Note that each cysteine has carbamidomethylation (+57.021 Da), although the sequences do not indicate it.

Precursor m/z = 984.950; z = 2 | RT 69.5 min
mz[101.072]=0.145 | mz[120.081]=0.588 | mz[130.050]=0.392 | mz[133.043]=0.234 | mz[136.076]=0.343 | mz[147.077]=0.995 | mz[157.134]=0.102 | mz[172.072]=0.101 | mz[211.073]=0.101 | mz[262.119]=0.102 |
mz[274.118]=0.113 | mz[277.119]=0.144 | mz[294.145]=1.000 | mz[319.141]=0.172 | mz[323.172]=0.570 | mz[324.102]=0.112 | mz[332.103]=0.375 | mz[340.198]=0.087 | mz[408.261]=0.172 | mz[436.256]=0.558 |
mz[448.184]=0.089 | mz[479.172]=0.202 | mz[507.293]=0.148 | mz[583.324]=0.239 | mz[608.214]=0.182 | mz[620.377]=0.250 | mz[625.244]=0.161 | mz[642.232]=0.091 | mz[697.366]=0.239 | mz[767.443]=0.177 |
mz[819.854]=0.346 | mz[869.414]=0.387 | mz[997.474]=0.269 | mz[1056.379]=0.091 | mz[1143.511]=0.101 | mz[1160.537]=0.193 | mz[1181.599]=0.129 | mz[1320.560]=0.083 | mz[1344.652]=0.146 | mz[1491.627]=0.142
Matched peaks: y1 at 147.077; y2 at 294.145; y5 at 625.244; b5 at 507.293; b6 at 620.377; b7 at 767.443; b11 at 1181.599; b12 at 1344.652; y1-NH3 at 130.050; y2-NH3 at 277.119; y4-NH3 at 448.184; y5-NH3 at 608.214; a2 at 157.134; NG internal at 172.072; FN internal at 262.119; FNG internal at 319.141; PPQ internal at 323.172; YC internal at 324.102; CGN internal at 332.103; LPPQ internal at 436.256; CGNF internal at 479.172; PPQIF internal at 583.324; PPQIFN internal at 697.366; immonium Q at 101.072; immonium F at 120.081; immonium C(cam) at 133.043; immonium Y at 136.076
Sequences that fit:
- ALPPQIFNGDQYCGNFQ, 0.90
Chemical formula: C88H125N23O27S
Theoretical neutral mass: 1967.8836 Da
Explained intensity: 78%
Bonds covered: 7 of 16
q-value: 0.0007
From protein: SH3 domain-binding glutamic acid-rich-like protein (LOC116303176, A0A6P8INB4)
Observed mass: 1967.885 Da
Order not fixed by the main ion series: A1-Q5, N8-Q11, C13-N15

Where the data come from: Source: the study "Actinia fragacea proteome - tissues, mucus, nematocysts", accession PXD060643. The sample comes from Actinia fragacea. Sample conditions: extract: SDT buffer protein extract, trypsin digest. Protease used: trypsin. Acquisition: HCD on Q Exactive HF.